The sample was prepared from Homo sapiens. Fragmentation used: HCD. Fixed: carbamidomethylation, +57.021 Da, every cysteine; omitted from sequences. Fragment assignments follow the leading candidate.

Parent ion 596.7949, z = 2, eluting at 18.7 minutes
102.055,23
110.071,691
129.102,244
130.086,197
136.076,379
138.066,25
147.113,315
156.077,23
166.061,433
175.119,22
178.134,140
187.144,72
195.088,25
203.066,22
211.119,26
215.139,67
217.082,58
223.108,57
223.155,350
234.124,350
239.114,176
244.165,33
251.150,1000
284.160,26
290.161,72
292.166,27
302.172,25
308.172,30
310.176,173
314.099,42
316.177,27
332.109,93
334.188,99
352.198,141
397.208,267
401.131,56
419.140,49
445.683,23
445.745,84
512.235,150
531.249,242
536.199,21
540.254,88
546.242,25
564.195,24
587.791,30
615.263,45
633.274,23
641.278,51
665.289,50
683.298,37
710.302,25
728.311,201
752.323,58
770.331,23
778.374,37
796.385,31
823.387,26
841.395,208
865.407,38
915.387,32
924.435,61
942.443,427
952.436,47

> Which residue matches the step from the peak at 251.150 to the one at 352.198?
Between the peaks lies a gap of 101.048, matching threonine (T), for which the residue mass is 101.048.

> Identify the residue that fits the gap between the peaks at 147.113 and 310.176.
The peaks are 163.063 apart, matching tyrosine (Y) with residue mass 163.063.

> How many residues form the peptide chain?
Its length is 10 residues.

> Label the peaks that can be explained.
102.055 imm(E); 110.071 imm(H); 129.102 y1-H2O; 130.086 y1-NH3; 136.076 imm(Y); 147.113 y1; 187.144 int. TL-CO; 203.066 int. DS; 211.119 int. HT-CO; 215.139 int. TL; 217.082 int. SE; 223.155 a2; 239.114 int. HT; 251.150 b2; 284.160 int. TLS-H2O; 292.166 y2-H2O; 302.172 int. TLS; 310.176 y2; 314.099 int. SED-H2O; 332.109 int. SED; 334.188 b3-H2O; 352.198 b3; 397.208 y3; 419.140 int. SEDS; 512.235 y4; 531.249 y9-H2O++; 540.254 y9++; 587.791 p-H2O++; 641.278 y5; 710.302 y6-H2O; 728.311 y6; 778.374 b7-H2O; 796.385 b7; 823.387 y7-H2O; 841.395 y7; 865.407 b8-H2O; 924.435 y8-H2O; 942.443 y8

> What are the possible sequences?
1. LHTLSEDSYK	0.99

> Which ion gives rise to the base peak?
mz=251.150; ion=b2; description=the first 2 residues (LH), charge 1+